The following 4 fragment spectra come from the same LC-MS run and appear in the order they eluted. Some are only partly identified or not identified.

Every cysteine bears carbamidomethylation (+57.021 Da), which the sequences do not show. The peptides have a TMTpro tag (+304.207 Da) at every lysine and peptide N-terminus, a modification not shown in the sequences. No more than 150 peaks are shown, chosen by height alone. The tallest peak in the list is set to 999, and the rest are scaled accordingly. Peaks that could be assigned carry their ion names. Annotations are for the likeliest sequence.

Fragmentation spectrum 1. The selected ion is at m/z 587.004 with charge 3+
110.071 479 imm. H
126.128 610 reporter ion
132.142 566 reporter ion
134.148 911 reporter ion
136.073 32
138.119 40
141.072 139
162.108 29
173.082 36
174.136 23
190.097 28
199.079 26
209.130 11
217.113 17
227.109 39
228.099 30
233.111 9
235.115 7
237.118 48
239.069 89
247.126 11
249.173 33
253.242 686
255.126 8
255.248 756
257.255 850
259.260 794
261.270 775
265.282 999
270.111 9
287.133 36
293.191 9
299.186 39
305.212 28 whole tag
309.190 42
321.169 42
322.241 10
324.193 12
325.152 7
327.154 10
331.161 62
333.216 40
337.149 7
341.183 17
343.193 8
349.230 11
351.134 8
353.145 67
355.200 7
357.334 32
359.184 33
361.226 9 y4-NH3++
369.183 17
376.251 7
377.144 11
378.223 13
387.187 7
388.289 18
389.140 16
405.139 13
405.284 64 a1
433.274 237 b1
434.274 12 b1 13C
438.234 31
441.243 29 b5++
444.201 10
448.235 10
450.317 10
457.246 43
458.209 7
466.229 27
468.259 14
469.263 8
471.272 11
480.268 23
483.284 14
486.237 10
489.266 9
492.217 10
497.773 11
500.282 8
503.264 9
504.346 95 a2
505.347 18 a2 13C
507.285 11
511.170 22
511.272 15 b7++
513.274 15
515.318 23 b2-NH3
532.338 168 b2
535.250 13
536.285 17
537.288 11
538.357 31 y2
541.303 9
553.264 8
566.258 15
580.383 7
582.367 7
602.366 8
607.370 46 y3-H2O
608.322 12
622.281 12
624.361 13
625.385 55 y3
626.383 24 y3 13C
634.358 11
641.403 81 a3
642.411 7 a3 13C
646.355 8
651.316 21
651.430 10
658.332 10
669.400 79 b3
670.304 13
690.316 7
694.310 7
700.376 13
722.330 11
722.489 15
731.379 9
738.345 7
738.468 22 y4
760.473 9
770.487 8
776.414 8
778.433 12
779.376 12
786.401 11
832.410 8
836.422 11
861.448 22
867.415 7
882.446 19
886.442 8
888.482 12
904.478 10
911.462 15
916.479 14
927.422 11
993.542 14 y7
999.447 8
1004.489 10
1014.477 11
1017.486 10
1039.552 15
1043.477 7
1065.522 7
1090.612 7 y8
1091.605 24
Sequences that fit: {"QVHPDT(-h2o)GISSK": 0.70, "other": 0.30}

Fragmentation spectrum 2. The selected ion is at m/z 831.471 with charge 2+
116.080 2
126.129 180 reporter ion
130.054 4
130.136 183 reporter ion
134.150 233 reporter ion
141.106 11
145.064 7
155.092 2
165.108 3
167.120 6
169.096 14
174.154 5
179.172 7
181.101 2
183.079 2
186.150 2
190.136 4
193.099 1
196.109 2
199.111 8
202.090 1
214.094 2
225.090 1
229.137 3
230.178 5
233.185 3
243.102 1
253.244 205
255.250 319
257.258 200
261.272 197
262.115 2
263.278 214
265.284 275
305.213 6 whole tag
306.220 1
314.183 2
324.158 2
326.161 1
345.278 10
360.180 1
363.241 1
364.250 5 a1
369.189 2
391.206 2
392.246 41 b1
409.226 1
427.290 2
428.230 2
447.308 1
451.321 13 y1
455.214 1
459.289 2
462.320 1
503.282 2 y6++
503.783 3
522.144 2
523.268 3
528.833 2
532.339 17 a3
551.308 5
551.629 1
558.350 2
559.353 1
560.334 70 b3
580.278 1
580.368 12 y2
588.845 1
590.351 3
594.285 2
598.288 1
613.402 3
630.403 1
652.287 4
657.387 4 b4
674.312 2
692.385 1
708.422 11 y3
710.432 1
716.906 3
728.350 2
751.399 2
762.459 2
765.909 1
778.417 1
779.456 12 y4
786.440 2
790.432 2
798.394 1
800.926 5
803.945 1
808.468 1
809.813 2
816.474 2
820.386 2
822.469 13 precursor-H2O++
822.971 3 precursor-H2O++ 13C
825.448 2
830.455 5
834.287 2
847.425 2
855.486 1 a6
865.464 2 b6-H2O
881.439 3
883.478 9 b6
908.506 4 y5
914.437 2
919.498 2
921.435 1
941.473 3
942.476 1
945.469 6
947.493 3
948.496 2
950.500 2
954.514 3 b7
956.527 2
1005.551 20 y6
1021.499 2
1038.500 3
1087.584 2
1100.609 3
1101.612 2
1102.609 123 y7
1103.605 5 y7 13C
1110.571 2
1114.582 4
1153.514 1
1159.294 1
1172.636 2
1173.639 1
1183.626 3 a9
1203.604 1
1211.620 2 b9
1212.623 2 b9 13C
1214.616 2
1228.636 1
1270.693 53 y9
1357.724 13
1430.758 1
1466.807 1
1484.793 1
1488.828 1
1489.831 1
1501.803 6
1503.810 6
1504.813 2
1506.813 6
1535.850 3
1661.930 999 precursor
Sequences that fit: {"SPAPPEAQEK": 0.90}
Peptide ends: one end was not made by the enzyme
Stretches of unproven order: P2-A3

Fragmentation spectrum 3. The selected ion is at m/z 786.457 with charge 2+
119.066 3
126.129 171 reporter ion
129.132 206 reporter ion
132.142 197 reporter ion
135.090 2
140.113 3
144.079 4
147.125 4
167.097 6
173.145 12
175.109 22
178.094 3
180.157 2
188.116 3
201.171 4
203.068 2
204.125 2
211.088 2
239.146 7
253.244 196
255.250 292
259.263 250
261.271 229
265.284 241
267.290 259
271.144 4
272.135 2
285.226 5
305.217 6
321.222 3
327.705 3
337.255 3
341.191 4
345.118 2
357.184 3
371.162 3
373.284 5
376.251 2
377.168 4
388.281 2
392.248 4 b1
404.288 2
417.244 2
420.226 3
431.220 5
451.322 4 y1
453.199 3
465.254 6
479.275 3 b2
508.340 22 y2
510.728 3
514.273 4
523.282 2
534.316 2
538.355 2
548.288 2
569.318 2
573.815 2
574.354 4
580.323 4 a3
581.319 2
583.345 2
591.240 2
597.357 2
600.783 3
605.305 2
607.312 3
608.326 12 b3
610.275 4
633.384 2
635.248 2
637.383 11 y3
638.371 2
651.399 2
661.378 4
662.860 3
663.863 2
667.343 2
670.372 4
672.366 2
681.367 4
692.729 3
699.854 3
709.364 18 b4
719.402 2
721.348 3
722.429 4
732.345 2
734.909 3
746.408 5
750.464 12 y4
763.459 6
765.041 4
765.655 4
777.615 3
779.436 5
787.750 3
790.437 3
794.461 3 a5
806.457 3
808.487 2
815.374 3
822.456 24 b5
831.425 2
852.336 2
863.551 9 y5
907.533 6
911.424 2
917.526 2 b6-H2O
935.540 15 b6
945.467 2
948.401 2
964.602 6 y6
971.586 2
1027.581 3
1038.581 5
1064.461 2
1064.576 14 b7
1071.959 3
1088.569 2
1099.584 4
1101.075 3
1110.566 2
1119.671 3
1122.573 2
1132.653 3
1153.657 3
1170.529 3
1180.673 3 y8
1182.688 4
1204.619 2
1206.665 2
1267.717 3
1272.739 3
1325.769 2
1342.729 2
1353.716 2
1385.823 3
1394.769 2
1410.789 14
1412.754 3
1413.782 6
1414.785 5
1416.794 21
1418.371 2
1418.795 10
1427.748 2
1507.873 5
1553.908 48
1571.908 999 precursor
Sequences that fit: {"SSETLIEGK": 0.90}
Peptide ends: one end was not made by the enzyme
Stretches of unproven order: none

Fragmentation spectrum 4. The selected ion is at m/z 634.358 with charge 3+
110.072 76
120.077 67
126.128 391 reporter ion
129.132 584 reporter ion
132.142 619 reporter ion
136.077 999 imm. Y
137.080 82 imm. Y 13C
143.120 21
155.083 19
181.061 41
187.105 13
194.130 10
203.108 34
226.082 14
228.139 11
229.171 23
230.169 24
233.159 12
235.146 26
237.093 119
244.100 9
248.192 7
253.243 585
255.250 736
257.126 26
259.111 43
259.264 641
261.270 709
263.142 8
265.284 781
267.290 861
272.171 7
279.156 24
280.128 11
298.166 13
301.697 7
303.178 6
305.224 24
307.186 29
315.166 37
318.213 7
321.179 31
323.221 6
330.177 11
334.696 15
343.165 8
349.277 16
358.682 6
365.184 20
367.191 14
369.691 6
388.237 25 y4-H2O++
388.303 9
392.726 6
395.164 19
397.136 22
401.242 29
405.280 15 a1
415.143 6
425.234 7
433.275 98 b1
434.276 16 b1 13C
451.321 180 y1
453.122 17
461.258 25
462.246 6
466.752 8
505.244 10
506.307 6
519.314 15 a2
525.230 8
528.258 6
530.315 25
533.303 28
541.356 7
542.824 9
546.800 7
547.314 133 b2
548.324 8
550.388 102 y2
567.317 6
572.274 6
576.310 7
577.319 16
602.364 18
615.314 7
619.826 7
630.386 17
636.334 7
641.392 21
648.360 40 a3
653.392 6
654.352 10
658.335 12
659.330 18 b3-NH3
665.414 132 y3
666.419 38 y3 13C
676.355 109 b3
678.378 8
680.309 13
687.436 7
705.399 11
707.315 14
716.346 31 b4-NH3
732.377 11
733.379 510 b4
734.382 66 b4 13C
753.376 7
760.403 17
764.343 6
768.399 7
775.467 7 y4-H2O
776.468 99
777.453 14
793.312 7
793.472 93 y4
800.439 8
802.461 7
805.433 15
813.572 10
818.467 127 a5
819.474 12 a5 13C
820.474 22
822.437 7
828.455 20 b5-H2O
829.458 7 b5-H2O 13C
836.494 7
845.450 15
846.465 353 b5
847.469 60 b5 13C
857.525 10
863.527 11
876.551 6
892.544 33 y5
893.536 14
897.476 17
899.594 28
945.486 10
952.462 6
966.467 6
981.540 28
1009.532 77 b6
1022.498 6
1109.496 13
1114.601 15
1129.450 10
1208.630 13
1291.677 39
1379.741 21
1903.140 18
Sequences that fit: {"QNEGIYVQDVK": 0.99}
Peptide ends: one end was not made by the enzyme
Stretches of unproven order: none

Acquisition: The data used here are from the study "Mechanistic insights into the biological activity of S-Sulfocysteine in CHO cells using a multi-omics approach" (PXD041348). The biological material was derived from Cricetulus griseus. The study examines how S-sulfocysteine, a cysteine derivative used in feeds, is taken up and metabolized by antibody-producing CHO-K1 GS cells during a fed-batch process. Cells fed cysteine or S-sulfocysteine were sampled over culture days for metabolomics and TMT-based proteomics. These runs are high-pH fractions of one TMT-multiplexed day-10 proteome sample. Sample conditions: run type: fraction series; strain: CHO-K1 GS; material: cells; extract: tryptic peptides, high pH reversed-phase fraction; fraction: fraction 2. Digestion protease: trypsin. MS/MS acquired on timsTOF Pro.